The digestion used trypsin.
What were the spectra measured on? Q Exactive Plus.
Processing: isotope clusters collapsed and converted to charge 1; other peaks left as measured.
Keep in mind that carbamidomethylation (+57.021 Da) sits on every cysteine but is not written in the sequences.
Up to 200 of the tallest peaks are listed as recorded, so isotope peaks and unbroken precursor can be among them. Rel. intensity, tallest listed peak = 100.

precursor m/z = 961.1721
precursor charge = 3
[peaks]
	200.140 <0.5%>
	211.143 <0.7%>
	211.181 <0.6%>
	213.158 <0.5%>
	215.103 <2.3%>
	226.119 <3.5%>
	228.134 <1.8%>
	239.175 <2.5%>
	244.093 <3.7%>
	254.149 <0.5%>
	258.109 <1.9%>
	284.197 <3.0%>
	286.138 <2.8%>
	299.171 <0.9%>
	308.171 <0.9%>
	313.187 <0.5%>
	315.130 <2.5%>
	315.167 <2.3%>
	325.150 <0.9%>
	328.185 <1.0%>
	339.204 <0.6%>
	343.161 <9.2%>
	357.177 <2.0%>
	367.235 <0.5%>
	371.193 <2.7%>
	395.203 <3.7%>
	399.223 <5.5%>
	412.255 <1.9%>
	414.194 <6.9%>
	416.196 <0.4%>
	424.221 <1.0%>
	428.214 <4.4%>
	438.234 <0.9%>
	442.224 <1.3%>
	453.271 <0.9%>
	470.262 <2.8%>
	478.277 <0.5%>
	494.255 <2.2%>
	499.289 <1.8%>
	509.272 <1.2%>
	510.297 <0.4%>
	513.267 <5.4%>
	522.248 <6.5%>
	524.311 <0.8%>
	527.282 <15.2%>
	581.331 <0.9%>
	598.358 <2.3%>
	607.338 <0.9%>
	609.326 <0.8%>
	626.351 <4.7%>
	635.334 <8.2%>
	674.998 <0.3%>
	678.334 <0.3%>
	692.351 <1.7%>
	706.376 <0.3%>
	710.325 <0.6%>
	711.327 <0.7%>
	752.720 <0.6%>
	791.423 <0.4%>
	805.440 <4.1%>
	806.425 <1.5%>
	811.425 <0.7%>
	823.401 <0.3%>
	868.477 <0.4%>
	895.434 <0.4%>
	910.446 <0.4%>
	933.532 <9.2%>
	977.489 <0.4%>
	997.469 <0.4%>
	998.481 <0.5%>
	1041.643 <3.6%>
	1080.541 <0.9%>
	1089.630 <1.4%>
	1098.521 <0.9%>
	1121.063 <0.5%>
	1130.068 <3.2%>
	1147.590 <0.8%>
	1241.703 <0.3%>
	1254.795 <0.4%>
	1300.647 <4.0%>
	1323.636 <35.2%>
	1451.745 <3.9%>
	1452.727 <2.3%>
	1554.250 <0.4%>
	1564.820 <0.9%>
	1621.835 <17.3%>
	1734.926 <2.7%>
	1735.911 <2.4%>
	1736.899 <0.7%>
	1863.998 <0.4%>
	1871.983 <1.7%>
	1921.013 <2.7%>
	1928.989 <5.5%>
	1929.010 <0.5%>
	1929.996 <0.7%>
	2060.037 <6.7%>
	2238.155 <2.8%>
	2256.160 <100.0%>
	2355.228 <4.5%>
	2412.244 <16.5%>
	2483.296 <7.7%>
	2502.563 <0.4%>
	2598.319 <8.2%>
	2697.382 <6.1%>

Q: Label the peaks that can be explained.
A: 395.203 (y3), 710.325 (y5), 823.401 (y6), 910.446 (y7), 997.469 (y8), 1098.521 (y9), 1323.636 (y11), 1451.745 (y12), 1564.820 (y13), 1621.835 (y14), 811.425 (y14 2+), 1734.926 (y15), 1871.983 (y16), 1928.989 (y17), 2060.037 (y18), 2256.160 (y20), 2355.228 (y21), 2412.244 (y22), 2483.296 (y23), 2598.319 (y24), 2697.382 (y25), 284.197 (b3), 399.223 (b4), 470.262 (b5), 527.282 (b6), 626.351 (b7), 1147.590 (b12), 2238.155 (y20-H2O), 509.272 (b6-H2O), 499.289 (a6), 598.358 (a7), 213.158 (int. IV), 215.103 (int. VD), 226.119 (int. PQ), 228.134 (int. AGV), 244.093 (int. DAG), 254.149 (int. GVP), 286.138 (int. VDA), 308.171 (int. GHI), 328.185 (int. IVD), 343.161 (int. VDAG), 522.248 (int. PVMGH), 635.334 (int. PVMGHI), 998.481 (y8 iso1), 1929.996 (y17 iso1)

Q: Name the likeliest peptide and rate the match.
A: {"AIVDAGVPVMGHIGLKPQTSSLWEGYR": "99%"}

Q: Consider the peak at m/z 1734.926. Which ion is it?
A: The peak at m/z 1734.926 is assigned to y15, which represents the last 15 residues (IGLKPQTSSLWEGYR), charge 1+.

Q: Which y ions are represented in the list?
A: y3, y5, y6, y7, y8, y9, y11, y12, y13, y14, y15, y16, y17, y18, y20, y21, y22, y23, y24 and y25.

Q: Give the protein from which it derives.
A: 3-methyl-2-oxobutanoate hydroxymethyltransferase (panB, A0A060HQJ9), residues 130 to 156.

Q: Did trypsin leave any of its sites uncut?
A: Zero missed sites.